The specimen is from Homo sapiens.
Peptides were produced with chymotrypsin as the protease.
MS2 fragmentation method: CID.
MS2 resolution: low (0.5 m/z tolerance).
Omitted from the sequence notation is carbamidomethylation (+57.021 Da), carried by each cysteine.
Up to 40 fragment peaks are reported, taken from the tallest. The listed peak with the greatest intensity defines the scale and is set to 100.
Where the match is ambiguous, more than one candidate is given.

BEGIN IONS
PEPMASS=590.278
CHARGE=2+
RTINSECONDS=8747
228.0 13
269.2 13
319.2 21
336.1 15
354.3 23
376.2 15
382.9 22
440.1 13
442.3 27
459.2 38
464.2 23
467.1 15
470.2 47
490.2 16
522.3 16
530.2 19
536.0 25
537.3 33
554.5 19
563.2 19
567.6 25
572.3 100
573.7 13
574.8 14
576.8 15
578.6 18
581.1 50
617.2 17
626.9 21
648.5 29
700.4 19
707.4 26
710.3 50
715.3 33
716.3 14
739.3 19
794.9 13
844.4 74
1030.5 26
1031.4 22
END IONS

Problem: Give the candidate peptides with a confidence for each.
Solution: SPADVFVQWM, probability 0.99

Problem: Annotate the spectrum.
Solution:
m/z 844.4: b8
m/z 581.1: precursor-H2O²⁺
m/z 710.3: y5
m/z 470.2: b5
m/z 442.3: a5
m/z 1030.5: b9
m/z 464.2: y3
m/z 563.2: y4
m/z 617.2: b6
m/z 336.1: y2
m/z 228.0: a3

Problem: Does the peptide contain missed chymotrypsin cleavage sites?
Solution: The missed-cleavage count is 2, with no cut after F6 and W9.

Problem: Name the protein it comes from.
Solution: Immunoglobulin heavy constant mu (IGHM, P01871), residues 357 to 366 (shared; other genes: 1).

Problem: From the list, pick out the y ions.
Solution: y2, y3, y4 and y5.

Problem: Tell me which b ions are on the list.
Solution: b5, b6, b8 and b9.